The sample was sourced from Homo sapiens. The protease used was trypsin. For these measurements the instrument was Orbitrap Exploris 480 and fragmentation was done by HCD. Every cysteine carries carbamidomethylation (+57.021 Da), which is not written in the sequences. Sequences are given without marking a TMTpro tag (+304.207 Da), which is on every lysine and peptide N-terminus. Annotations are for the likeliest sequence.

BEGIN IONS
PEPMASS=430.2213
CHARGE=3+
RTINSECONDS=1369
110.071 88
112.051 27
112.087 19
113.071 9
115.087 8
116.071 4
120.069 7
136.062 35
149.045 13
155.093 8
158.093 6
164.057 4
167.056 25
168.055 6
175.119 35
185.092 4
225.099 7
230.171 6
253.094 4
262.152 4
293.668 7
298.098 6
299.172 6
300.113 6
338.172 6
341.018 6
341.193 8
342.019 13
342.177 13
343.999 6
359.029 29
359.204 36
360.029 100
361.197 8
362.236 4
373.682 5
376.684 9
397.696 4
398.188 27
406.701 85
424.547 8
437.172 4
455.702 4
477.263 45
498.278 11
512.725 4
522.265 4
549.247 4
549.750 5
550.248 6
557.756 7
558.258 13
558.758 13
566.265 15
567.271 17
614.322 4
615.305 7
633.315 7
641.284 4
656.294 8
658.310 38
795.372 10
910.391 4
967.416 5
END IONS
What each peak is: 110.071 is imm H; 406.701 is y6++; 477.263 is b2; 658.310 is y5-NH3; 359.204 is y3; 175.119 is y1; 398.188 is y6-NH3++; 112.087 is imm R-NH3; 342.177 is y3-NH3; 498.278 is y4-NH3; 795.372 is y6-NH3; 341.193 is y3-H2O; 424.547 is precursor-NH3+++; 225.099 is internal DH-CO; 158.093 is y1-NH3; 298.098 is internal HC; 338.172 is y5++; 614.322 is b3; 455.702 is y7-NH3++; 397.696 is y6-H2O++; 253.094 is internal DH; 910.391 is y7-NH3; 362.236 is b1; 185.092 is internal PS; 262.152 is y2
Interpretation: GDHCRPSR 99%
Chemical formula: C45[13C]7H86N18[15N]2O16S | Calculated monoisotopic mass: 1287.6427 Da | Precursor error: -0.5 ppm | Cleavages seen: 6 of 7 | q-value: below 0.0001 | Order taken from the database: C4-R5